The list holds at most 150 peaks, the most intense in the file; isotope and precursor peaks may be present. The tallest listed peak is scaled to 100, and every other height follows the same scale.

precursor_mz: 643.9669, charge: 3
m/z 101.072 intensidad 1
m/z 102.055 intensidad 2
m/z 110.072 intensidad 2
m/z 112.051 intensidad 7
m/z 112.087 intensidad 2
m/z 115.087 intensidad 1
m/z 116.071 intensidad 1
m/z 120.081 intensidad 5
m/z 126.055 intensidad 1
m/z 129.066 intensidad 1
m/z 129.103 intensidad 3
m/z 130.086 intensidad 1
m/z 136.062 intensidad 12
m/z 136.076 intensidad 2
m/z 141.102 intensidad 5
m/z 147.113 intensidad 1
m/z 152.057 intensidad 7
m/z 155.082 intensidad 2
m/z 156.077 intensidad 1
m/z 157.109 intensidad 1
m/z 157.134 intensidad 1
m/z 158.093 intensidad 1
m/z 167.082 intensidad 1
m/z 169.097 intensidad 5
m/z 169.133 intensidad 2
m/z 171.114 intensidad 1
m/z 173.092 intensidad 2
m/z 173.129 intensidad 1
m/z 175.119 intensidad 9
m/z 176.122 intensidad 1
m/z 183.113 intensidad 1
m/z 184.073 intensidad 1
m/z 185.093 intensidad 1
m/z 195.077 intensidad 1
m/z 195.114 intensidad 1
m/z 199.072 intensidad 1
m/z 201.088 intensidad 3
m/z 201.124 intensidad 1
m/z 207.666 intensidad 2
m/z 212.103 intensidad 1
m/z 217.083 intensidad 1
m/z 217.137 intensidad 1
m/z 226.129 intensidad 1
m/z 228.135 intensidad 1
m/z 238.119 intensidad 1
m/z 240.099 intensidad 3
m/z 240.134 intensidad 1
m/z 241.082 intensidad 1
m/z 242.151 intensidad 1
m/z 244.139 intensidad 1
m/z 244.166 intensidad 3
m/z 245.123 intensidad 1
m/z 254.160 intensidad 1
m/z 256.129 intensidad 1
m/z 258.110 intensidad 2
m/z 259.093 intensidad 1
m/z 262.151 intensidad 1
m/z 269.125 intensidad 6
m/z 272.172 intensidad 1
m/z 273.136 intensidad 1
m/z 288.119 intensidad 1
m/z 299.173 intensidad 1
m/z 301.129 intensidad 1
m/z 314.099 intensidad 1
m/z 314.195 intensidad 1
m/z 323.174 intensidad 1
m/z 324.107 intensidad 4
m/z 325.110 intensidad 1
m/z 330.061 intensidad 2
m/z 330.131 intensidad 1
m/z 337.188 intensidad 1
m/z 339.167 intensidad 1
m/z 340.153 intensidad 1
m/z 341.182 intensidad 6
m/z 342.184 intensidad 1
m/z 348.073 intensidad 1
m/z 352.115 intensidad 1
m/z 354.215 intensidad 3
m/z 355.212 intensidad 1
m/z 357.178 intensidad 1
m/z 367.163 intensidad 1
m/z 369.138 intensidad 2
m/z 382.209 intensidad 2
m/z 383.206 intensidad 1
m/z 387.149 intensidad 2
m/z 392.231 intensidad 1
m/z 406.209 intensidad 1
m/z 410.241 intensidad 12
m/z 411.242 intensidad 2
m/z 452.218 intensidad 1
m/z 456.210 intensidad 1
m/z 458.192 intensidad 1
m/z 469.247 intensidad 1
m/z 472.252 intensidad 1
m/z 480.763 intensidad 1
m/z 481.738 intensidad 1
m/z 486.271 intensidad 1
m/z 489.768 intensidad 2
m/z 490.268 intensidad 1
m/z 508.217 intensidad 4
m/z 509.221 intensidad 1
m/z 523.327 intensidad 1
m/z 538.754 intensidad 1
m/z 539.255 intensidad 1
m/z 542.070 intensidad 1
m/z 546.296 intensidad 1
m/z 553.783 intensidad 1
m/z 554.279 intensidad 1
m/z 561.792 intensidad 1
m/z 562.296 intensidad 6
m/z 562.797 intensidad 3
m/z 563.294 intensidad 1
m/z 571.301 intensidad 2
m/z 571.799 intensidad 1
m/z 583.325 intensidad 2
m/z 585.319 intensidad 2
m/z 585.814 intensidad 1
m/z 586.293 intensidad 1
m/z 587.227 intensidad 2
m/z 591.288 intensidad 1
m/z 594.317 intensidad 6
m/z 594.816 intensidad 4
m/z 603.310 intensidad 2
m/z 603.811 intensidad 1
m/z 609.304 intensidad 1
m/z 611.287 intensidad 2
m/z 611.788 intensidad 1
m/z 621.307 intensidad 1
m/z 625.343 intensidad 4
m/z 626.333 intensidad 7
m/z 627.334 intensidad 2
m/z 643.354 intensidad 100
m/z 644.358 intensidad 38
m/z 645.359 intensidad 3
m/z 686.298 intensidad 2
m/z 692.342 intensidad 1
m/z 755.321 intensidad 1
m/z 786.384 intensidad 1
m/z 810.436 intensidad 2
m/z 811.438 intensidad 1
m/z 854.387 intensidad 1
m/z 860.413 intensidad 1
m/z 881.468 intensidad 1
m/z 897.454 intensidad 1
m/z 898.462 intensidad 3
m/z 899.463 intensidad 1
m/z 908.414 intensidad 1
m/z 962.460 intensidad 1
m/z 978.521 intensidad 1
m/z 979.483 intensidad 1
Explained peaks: 101.07 -> imm. Q, 102.06 -> imm. E, 129.10 -> y1-H2O, 130.09 -> y1-NH3, 147.11 -> y1, 173.09 -> a2, 201.09 -> b2, 244.17 -> y2, 330.13 -> b3, 410.24 -> y4-H3PO4, 411.24 -> y4-H3PO4 M+1, 458.19 -> b4, 489.77 -> y10-H3PO4²⁺, 490.27 -> y10-H3PO4²⁺ M+1, 508.22 -> y4, 509.22 -> y4 M+1, 523.33 -> y5-H3PO4, 538.75 -> y10²⁺, 539.26 -> y10²⁺ M+1, 587.23 -> b5, 621.31 -> y5, 686.30 -> b6, 692.34 -> y6, 810.44 -> y8-H3PO4, 811.44 -> y8-H3PO4 M+1, 854.39 -> b8, 881.47 -> y9-H3PO4, 908.41 -> y8, 978.52 -> y10-H3PO4
ID: AEEQEVPAPASEAIPS(+79.97)PK, 0.99
Modified residues: phosphorylation on S16; Calculated monoisotopic mass: 1928.8769 Da; Mass error: +1.0 ppm; Intensity explained: 14%; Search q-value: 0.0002; Species: Neurospora crassa; Order not shown by the fragments: A1-E2, P7-A8, P9-A10, S11-E12, P15-S16

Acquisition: The biological material was derived from Neurospora crassa. Cleavage enzyme: trypsin. Tandem mass spectra were obtained on Q Exactive.